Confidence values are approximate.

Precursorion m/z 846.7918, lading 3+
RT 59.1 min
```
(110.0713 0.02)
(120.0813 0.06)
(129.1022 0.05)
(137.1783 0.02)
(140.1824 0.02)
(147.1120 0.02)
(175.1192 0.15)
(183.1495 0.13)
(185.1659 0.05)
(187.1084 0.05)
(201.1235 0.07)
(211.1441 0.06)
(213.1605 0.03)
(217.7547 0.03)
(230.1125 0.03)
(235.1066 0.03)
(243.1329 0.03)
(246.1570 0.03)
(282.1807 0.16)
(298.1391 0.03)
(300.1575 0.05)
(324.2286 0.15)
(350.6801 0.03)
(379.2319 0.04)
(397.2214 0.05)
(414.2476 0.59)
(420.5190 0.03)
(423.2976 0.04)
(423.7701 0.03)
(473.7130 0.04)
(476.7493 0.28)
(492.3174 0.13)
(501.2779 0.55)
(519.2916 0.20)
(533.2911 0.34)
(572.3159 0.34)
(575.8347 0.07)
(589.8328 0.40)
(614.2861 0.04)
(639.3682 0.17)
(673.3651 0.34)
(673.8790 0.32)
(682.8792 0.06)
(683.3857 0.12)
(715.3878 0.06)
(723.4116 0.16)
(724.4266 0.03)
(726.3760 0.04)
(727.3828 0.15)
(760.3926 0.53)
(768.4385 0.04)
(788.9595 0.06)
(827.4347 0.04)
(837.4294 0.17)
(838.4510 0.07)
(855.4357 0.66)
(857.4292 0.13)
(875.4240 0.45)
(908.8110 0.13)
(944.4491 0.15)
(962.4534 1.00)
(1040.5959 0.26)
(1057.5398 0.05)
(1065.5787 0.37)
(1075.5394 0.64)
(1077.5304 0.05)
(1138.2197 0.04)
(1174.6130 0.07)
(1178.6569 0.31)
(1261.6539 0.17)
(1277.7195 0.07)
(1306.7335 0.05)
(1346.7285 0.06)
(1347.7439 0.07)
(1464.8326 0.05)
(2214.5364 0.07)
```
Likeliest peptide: ELFHSLQPLLVSVLSDSTASPAAR (99%)
Molecular formula: C113H184N30O36
Precursor error: +1.8 ppm
Cleavages seen: 18 of 23
Protein: Interferon-related developmental regulator 2 (IFRD2, Q12894)
Species: Homo sapiens
Neutral mass: 2537.354 Da
Labelled peaks:
  962.4534 y10
  855.4357 b7
  1075.5394 y11
  414.2476 y4
  501.2779 y5
  760.3926 y8
  875.4240 y9
  589.8328 b10++
  1065.5787 b9
  572.3159 y6
  673.3651 y7
  533.2911 b9++
  673.8790 b12-H2O++
  1178.6569 b10
  476.7493 b8++
  1261.6539 y13
  639.3682 b11++
  837.4294 b7-H2O
  723.4116 b13-H2O++
  944.4491 y10-H2O
  324.2286 int PLL
  175.1192 y1
  727.3828 b6
  183.1495 int PL-CO
  1277.7195 b11
  1174.6130 y12
  1347.7439 b12-NH3
  201.1235 int SL
  211.1441 int PL
  682.8792 b12++
  788.9595 b14++
  120.0813 F immonium
  1057.5398 y11-H2O
  397.2214 y4-NH3
  185.1659 int LV-CO
  187.1084 int VS
  423.2976 int PLLV
  213.1605 int LV
  243.1329 b2
  246.1570 y2
  110.0713 H immonium

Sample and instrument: organism=Homo sapiens. Fragmentation method: HCD.